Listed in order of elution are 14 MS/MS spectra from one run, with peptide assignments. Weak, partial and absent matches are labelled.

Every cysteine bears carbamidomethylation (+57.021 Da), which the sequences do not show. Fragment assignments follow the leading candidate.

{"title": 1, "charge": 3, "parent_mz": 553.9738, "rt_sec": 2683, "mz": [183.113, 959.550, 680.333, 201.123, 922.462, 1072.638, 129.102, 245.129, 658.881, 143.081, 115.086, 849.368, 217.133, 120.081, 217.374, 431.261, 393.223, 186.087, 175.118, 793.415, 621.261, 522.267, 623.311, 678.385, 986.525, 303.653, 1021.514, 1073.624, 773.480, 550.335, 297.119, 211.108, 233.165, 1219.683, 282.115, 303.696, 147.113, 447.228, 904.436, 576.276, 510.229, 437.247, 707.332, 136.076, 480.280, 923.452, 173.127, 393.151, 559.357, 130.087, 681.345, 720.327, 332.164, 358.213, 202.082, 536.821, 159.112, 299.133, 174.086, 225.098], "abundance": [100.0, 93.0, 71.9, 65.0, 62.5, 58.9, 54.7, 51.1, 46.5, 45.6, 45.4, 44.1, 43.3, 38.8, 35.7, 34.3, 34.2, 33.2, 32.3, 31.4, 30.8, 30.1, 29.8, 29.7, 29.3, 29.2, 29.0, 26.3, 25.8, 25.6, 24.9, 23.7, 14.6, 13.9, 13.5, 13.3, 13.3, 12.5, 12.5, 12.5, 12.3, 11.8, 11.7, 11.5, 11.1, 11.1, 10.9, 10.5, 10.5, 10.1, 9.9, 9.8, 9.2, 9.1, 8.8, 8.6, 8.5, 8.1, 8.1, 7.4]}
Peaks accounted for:
147.113 → y1
431.261 → y4
559.357 → y5
773.480 → y7
959.550 → y9
480.280 → y9++
1072.638 → y10
536.821 → y10++
658.881 → y12++
143.081 → b2
129.102 → y1-H2O
130.087 → y1-NH3
115.086 → a2
299.133 → int(NSP)
358.213 → int(PFI)
120.081 → immonium F
Candidates:
- AANSPFIGETLKGQVK [99%]
Bonds covered: 8 of 15; Order not fixed by the main ion series: N3-S4, P5-F6, G8-E9, T10-L11, G13-V15
Probable co-eluting peptide: EVEGSHVEIGTEFAR, charge 3, m/z 553.94; its peaks: y1 175.118, y3 393.223, y4 522.267, y5 623.311, y6 680.333, y7 793.415, y8 922.462

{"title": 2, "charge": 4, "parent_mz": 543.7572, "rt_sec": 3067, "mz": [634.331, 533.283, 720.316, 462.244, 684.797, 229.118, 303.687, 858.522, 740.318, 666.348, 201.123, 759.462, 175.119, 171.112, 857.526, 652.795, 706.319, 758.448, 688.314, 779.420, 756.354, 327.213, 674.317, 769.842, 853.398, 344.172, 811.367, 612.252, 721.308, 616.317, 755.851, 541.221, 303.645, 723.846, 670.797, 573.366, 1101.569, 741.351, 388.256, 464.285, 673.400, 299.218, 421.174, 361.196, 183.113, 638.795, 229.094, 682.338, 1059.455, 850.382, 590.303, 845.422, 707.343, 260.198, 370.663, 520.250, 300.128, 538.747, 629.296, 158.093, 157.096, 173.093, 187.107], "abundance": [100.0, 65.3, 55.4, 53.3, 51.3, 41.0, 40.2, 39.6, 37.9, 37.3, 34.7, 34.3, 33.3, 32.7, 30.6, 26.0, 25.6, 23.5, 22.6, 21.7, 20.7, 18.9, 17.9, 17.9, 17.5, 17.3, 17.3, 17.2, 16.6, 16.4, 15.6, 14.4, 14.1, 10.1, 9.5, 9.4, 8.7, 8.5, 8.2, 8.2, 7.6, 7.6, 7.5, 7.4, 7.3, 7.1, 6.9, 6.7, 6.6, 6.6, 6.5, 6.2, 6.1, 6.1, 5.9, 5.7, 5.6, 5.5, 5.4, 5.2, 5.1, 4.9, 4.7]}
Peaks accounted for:
175.119 → y1
361.196 → y2
462.244 → y3
533.283 → y4
634.331 → y5
327.213 → b3
538.747 → b9++
684.797 → b11++
720.316 → b12++
769.842 → b13++
158.093 → y1-NH3
344.172 → y2-NH3
616.317 → y5-H2O
229.118 → b4-NH3++
741.351 → b7-CH4SO
1059.455 → b9-NH3
811.367 → b14-H2O++
299.218 → a3
171.112 → int(GL)
173.093 → int(TA)
183.113 → int(VT-H2O)
201.123 → int(VT)
520.250 → int(RYEA)
Candidates:
- RGLM[+15.9949]TDDDRYEAVTATWR [99%]
Bonds covered: 9 of 17; Order not fixed by the main ion series: R1-L3, M4-R9, Y10-E11

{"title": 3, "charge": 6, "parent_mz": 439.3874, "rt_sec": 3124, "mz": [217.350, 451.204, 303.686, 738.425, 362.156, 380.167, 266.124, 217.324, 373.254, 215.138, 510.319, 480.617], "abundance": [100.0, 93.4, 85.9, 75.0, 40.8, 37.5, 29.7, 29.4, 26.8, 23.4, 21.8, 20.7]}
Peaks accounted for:
373.254 → y3
510.319 → y4
738.425 → y6
266.124 → b2
380.167 → b3
451.204 → b4
303.686 → y5-NH3++
362.156 → b3-H2O
Candidates:
- HQNAIEEINKEYTDAHDIHVVR [90%]
Bonds covered: 6 of 21; Order not fixed by the main ion series: H1-Q2, I5-H16, D17-I18, V20-R22

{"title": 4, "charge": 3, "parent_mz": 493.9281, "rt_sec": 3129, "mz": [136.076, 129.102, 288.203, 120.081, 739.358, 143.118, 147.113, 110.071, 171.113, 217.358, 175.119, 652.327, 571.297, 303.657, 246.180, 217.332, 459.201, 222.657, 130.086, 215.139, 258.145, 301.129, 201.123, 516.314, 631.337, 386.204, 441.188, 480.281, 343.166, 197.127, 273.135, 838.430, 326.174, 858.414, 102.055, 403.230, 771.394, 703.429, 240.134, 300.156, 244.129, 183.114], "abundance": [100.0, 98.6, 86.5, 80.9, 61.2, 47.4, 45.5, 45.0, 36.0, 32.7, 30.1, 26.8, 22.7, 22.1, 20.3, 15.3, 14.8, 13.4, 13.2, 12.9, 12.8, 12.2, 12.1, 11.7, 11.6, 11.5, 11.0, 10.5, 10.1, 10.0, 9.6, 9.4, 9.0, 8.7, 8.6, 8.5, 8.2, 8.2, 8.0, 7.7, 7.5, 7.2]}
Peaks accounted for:
147.113 → y1
246.180 → y2
480.281 → y4
652.327 → y6
739.358 → y7
838.430 → y8
171.113 → b2
300.156 → b3
571.297 → b6
129.102 → y1-H2O
130.086 → y1-NH3
143.118 → a2
240.134 → int(AVS-H2O)
244.129 → int(VSG)
258.145 → int(AVS)
102.055 → immonium E
136.076 → immonium Y
Candidates:
- VAEITGAVSGDAYVK [99%]
Bonds covered: 9 of 14; Order not fixed by the main ion series: V1-A2, I4-G6, G10-D11, A12-Y13
Probable co-eluting peptide: HYSAFSGTDLDIR, charge 3, m/z 494.57; its peaks: y1 175.119, y2 288.203, b2 301.129, y3 403.230, b4 459.201, y4 516.314, y5 631.337

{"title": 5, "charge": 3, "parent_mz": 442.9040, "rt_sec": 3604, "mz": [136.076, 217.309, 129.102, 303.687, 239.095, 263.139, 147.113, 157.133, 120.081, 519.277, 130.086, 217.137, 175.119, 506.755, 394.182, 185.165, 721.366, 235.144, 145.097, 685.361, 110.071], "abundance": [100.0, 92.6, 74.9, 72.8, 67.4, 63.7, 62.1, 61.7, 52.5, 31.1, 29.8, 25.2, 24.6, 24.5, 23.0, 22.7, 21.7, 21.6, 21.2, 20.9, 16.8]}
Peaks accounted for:
147.113 → y1
519.277 → y5
721.366 → y7
263.139 → b2
394.182 → b3
129.102 → y1-H2O
130.086 → y1-NH3
235.144 → a2
136.076 → immonium Y
Candidates:
- VYMLVTTADSVK [90%]
Bonds covered: 5 of 11; Order not fixed by the main ion series: V1-Y2, L4-V5, A8-V11

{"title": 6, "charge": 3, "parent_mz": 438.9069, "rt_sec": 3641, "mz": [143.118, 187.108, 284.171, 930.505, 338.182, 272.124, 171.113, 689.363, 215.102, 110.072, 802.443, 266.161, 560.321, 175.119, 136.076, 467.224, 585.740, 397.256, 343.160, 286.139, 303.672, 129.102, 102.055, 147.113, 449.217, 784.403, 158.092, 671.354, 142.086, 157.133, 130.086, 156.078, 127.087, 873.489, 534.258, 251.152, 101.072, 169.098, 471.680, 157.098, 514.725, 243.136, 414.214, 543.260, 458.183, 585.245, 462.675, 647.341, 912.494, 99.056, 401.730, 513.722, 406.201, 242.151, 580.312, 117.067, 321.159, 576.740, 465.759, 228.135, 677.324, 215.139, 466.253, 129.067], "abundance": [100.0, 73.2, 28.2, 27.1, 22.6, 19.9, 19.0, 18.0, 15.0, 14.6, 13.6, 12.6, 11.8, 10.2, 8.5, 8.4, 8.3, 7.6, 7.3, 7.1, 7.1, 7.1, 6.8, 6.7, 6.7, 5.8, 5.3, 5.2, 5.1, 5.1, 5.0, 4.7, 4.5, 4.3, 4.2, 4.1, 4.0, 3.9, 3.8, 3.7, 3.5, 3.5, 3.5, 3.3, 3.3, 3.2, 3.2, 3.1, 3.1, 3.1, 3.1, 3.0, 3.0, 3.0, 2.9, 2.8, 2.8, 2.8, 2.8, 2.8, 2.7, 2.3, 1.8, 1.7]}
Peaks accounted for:
147.113 → y1
284.171 → y2
397.256 → y3
560.321 → y4
689.363 → y5
802.443 → y6
401.730 → y6++
873.489 → y7
930.505 → y8
465.759 → y8++
171.113 → b2
286.139 → b3
129.102 → y1-H2O
130.086 → y1-NH3
266.161 → y2-H2O
671.354 → y5-H2O
912.494 → y8-H2O
143.118 → a2
101.072 → int(GA-CO)
129.067 → int(GA)
157.098 → int(VG)
187.108 → int(DV-CO)
215.102 → int(DV)
215.139 → int(IE-CO)
228.135 → int(VGA)
242.151 → int(GAI)
243.136 → int(IE)
251.152 → int(IH)
272.124 → int(DVG)
343.160 → int(DVGA)
414.214 → int(YIH)
543.260 → int(EYIH)
102.055 → immonium E
110.072 → immonium H
136.076 → immonium Y
Candidates:
- GLDVGAIEYIHK [99%]
Bonds covered: 10 of 11; Order not fixed by the main ion series: G1-L2

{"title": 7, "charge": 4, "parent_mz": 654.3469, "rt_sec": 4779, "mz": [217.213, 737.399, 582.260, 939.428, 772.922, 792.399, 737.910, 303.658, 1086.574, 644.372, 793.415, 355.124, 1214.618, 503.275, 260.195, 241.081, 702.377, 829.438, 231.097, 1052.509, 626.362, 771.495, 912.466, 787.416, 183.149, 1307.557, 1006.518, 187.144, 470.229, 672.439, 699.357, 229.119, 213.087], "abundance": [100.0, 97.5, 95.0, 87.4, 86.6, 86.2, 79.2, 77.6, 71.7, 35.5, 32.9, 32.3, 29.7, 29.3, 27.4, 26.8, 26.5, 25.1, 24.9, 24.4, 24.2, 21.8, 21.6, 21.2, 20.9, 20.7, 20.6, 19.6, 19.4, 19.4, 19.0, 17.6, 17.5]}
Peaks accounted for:
260.195 → y2
503.275 → y4
644.372 → y11++
737.399 → y13++
772.922 → y14++
241.081 → b2-H2O
355.124 → b3-H2O
582.260 → b5-H2O
792.399 → b7-H2O
939.428 → b8-H2O
1006.518 → b9-CH4SO
1052.509 → b9-H2O
231.097 → a2
229.119 → int(DI)
Candidates:
- EENARPLM[+15.9949]IAADIYRPAAIDQLK [60%]

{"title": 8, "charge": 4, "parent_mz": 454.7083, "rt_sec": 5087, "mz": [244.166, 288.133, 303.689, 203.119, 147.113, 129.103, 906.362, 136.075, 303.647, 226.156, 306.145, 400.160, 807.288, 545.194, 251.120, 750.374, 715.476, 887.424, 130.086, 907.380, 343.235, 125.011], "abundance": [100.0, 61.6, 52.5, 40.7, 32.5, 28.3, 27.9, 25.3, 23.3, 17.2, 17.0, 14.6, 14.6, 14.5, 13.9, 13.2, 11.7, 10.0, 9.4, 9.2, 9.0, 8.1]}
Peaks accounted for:
147.113 → y1
244.166 → y2
343.235 → y3
750.374 → y6
887.424 → y7
306.145 → b3
129.103 → y1-H2O
130.086 → y1-NH3
226.156 → y2-H2O
288.133 → b3-H2O
400.160 → int(FDH)
136.075 → immonium Y
Candidates:
- GTFMMVFDHYEDVPK [90%]
Bonds covered: 6 of 14; Order not fixed by the main ion series: G1-F3, M4-D8, Y10-D12

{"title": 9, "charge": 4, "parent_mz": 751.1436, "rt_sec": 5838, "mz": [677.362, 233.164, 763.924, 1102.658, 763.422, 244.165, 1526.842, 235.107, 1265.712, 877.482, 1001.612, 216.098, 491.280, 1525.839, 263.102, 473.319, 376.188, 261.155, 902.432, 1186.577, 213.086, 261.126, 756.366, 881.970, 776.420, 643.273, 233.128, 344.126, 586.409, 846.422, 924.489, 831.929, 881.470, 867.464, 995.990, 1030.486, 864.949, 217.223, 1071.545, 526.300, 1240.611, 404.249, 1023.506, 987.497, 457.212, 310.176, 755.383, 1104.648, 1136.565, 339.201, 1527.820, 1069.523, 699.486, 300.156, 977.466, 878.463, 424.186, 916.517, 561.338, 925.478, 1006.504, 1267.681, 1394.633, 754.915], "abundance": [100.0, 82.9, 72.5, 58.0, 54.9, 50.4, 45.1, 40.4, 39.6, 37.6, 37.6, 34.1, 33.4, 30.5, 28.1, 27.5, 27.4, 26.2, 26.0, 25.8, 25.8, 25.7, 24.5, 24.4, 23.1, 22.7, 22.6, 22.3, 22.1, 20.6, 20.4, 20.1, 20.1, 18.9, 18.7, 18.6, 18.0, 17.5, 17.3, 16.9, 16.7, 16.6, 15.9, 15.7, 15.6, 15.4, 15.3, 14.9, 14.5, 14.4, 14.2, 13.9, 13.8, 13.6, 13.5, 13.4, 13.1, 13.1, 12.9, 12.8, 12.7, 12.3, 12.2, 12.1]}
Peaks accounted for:
244.165 → y2
526.300 → y5
755.383 → y7
902.432 → y8
1030.486 → y9
1240.611 → y11
831.929 → b16++
881.470 → b17++
925.478 → y17-H2O++
881.970 → b17++ isotope
Candidates:
- GAIDKAHEIAKEVGGWVPLQFDNPANPK [90%]
Bonds covered: 7 of 27; Order not fixed by the main ion series: G1-W16, P18-L19, D22-N23, P24-N26, P27-K28

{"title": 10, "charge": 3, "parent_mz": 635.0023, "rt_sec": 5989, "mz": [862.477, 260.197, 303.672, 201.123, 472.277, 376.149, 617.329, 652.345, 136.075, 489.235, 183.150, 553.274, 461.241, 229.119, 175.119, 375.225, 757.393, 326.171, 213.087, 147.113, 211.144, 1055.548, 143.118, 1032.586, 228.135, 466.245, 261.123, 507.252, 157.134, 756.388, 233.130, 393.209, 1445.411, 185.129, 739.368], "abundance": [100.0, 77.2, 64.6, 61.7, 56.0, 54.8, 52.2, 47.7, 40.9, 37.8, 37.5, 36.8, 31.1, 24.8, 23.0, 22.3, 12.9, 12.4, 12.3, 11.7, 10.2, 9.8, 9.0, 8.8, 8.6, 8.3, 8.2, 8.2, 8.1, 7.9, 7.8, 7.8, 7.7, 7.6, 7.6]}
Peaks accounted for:
175.119 → y1
466.245 → y4
553.274 → y5
652.345 → y6
862.477 → y8
1032.586 → y10
229.119 → b2
201.123 → a2
136.075 → immonium Y
Candidates:
- DLESLNQAGIPIVSYAGR [90%]
Bonds covered: 7 of 17; Order not fixed by the main ion series: D1-L2, E3-A8, G9-I10, P11-I12, Y15-G17

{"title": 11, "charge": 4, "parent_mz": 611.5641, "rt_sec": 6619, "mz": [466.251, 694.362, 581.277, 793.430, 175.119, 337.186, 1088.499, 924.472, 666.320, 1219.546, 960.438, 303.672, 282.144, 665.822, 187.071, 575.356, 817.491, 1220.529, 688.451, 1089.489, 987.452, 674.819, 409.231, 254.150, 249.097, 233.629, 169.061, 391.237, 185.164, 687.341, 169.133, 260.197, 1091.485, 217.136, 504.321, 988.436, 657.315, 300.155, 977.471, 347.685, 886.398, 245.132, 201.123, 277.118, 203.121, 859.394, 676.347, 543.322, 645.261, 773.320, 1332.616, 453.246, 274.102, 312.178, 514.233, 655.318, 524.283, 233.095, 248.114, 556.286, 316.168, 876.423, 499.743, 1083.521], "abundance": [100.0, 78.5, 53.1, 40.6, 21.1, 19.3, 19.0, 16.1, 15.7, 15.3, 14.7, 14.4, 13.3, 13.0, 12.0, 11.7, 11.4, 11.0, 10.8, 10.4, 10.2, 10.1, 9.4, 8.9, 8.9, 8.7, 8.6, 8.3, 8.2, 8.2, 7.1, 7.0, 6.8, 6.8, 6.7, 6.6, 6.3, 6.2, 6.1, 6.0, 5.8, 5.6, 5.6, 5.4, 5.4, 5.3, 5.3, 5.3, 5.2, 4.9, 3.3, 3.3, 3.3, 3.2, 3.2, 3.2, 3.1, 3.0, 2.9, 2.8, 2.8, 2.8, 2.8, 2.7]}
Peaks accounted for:
260.197 → y2
391.237 → y3
504.321 → y4
575.356 → y5
688.451 → y6
817.491 → y7
316.168 → b8+++
674.819 → b12++
248.114 → b2-H2O
249.097 → b2-NH3
665.822 → b12-H2O++
666.320 → b12-NH3++
1083.521 → b19-H2O++
Candidates:
- QHIISHTESISDMFELAIMLK [90%]
Bonds covered: 8 of 20; Order not fixed by the main ion series: Q1-E8, S9-D12, M13-F14, L20-K21
Probable co-eluting peptide: EGLMTTIHAYTGDQMVLDGPHR, charge 4, m/z 611.29; its peaks: y1 175.119, b2 187.071, b3 300.155, y2 312.178, y3 409.231, y4 466.251, y5 581.277, y6 694.362, y7 793.430, y8 924.472

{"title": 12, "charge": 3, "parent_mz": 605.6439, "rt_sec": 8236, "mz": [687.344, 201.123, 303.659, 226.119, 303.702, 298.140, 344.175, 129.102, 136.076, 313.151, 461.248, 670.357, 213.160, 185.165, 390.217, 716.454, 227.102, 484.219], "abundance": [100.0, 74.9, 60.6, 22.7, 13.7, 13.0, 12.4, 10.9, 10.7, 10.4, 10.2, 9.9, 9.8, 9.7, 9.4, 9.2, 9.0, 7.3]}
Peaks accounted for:
390.217 → y3
461.248 → y4
687.344 → y6
344.175 → y6++
129.102 → y1-H2O
201.123 → a2
226.119 → int(PQ)
227.102 → int(PE)
298.140 → int(PEA)
313.151 → int(PQS)
484.219 → int(PEAW)
670.357 → int(PQSLLM)
Candidates:
- DIPQSLLMMVPEAWGK [60%]

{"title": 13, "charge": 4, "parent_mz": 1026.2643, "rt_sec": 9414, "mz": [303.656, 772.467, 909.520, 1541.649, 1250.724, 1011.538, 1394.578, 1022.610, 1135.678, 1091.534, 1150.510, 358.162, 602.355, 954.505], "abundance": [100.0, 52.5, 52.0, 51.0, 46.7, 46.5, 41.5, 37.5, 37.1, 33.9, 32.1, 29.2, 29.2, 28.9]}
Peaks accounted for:
602.355 → y6
772.467 → y8
909.520 → y9
1022.610 → y10
1135.678 → y11
1250.724 → y12
954.505 → y18++
1150.510 → b9
1394.578 → b11
1541.649 → b12
358.162 → int(ELD)
Candidates:
- RYEEAMQELDEFIDQALLNNMAQVDIIHGIGTGVIR [90%]
Bonds covered: 10 of 35; Order not fixed by the main ion series: R1-L9, D10-E11, I13-L18, N19-V24, G29-I30, G31-R36

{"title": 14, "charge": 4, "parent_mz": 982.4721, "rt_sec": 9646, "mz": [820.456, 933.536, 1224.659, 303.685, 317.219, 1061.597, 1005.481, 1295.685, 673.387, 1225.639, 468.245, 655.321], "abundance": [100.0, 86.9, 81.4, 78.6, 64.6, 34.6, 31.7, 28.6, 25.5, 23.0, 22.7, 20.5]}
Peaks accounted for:
317.219 → y3
673.387 → y6
820.456 → y7
933.536 → y8
1061.597 → y9
1224.659 → y10
1295.685 → y11
655.321 → b5
468.245 → int(PAIDA)
Candidates:
- EFHQLGVECFGSNNPAIDAETIAMAYQLFNELGIK [60%]

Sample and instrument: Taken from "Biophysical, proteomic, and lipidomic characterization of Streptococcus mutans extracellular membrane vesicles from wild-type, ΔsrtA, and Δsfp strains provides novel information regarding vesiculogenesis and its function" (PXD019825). In terms of species, the sample is from Streptococcus mutans serotype C. Recorded for this sample: material: cytoplasmic membrane; medium: Terleckyj defined medium; genotype: wild type. enzyme=trypsin. Instrument: Q Exactive HF.